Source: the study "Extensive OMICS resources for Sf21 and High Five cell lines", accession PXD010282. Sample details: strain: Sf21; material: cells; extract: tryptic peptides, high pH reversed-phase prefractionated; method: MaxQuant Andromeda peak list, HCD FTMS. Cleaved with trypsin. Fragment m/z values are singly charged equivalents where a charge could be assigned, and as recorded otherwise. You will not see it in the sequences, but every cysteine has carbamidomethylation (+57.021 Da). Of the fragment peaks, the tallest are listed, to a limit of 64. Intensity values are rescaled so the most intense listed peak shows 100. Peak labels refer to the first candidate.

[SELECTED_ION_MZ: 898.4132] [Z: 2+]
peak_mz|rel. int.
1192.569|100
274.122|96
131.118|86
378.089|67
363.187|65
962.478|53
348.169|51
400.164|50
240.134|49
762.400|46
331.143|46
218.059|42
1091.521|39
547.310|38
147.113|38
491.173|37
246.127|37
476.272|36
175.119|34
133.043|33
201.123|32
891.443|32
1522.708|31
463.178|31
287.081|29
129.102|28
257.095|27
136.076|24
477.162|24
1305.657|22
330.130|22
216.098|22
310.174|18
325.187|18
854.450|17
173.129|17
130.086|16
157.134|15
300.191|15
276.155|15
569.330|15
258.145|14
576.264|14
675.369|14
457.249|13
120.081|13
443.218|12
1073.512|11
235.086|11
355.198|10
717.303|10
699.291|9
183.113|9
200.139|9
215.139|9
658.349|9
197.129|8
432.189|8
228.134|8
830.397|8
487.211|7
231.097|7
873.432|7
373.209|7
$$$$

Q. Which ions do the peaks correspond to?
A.
ion	m/z
y1-H2O	129.102
y1-NH3	130.086
imm(C(cam))	133.043
y1	147.113
int(LS-CO)	173.129
int(LS-H2O)	183.113
int(IT-H2O)	197.129
int(LS)	201.123
int(IT)	215.139
int(SQ)	216.098
int(CG)	218.059
int(TE)	231.097
a2	246.127
y2-H2O	258.145
b2	274.122
y2	276.155
int(EAE)	330.130
b3	331.143
y3	363.187
int(CGC)	378.089
int(GCIT)	432.189
a4	463.178
y4	476.272
b4	491.173
y5	547.310
y6	675.369
y7	762.400
y8-H2O	873.432
y8	891.443
y9	962.478
y10-H2O	1073.512
y10	1091.521
y11	1192.569
y12	1305.657
y14	1522.708

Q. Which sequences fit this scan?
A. LCGCITEAESQALSEK (near certain, 99%)

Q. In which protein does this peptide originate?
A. HEAT repeat-containing protein 5B isoform X1 (LOC118277822, A0A9R0E0S1, Spodoptera frugiperda), residues 886 to 901; it is shared, with other genes numbering 1.

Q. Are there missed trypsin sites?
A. There are none.

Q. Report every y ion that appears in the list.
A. y1, y2, y3, y4, y5, y6, y7, y8, y9, y10, y11, y12 and y14.